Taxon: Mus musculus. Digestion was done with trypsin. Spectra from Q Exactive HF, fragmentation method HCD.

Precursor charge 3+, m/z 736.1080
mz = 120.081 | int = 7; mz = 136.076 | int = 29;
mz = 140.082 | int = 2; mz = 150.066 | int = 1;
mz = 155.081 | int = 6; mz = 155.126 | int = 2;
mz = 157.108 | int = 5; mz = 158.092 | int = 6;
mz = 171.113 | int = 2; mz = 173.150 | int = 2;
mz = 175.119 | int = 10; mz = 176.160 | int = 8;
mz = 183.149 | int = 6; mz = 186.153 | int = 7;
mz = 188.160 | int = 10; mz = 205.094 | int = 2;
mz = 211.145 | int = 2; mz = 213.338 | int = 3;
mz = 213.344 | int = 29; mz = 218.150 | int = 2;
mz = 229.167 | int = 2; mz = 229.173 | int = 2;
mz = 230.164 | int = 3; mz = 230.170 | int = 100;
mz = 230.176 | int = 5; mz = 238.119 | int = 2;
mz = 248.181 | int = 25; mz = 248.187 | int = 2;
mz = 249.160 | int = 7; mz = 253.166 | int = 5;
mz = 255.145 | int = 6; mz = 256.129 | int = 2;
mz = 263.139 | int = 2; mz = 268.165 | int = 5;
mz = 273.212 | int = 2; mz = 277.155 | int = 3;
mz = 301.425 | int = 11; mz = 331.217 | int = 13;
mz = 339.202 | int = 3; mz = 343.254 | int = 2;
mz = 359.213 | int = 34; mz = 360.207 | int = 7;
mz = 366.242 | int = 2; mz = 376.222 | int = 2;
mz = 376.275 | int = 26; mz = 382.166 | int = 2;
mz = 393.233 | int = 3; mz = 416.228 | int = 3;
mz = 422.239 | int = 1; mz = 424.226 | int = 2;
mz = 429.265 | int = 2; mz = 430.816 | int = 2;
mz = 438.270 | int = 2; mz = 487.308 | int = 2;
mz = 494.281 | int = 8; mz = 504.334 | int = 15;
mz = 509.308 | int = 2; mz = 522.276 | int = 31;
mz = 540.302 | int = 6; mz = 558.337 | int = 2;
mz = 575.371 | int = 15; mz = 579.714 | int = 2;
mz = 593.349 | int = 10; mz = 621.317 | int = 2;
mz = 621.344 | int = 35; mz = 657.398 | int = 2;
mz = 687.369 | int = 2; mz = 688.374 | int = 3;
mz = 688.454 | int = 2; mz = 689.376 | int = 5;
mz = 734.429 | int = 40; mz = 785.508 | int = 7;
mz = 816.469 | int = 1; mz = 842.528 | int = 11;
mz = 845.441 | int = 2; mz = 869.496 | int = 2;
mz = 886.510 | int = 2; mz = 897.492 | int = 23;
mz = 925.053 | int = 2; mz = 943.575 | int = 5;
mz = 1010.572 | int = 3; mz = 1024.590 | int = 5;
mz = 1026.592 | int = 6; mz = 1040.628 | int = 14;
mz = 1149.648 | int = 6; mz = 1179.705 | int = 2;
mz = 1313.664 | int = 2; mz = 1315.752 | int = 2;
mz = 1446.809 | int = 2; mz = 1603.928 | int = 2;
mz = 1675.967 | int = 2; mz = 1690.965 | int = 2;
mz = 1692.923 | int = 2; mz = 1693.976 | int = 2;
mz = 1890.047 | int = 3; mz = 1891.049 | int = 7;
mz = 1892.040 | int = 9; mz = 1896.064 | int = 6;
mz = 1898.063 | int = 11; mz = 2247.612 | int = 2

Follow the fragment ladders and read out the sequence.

The uncharged mass of the precursor at m/z 736.1080 (3+) is 2205.302 Da.

Starting from water plus a proton (19.018), the y series reads from the C-terminus:
y1 376.275: +357.257 = K(+229.16)
y2 504.334: +128.059 = Q
y3 575.371: +71.037 = A
y4 688.454: +113.083 = L/I
y5 785.508: +97.054 = P
y6 842.528: +57.020 = G
y7 943.575: +101.047 = T
y8 1040.628: +97.053 = P
Beyond the last y ion, up to the whole peptide (MH+): 1165.68 = a gap, left open

b ions, from the N-terminus, starting at a proton (1.007):
b1 359.213: +358.206 = E with the terminal +229.16
b2 522.276: +163.063 = Y
b3 621.344: +99.068 = V
b4 734.429: +113.085 = L/I
b5 897.492: +163.063 = Y
b6 1010.572: +113.080 = L/I

b 1010.572 plus y 1040.628 differs from the neutral mass plus two protons by 156.12 = R

The spectrum is assigned to [TMT6plex]-EYVLYLRPTGPLAQK[TMT6plex], calculated mass 2205.293 Da. Caveat: nothing in these steps tells L from I.

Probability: 99%
Peaks accounted for:
230.17 intact tag
734.43 b4
621.34 b3
359.21 b1
522.28 b2
136.08 immonium Y
376.28 y1
897.49 b5
504.33 y2
575.37 y3
1040.63 y8
331.22 a1
842.53 y6
593.35 a3
494.28 a2
249.16 internal LY-CO
785.51 y5
1149.65 b7-NH3
155.08 internal GP
183.15 internal PL-CO
943.58 y7
268.17 internal GPL
277.16 internal LY
339.20 internal GPLA
1010.57 b6
869.50 a5
263.14 internal YV
376.22 internal YVL
1179.71 y9-NH3
256.13 internal PTG
688.45 y4
487.31 y2-NH3
238.12 internal PTG-H2O
211.15 internal PL
816.47 b12++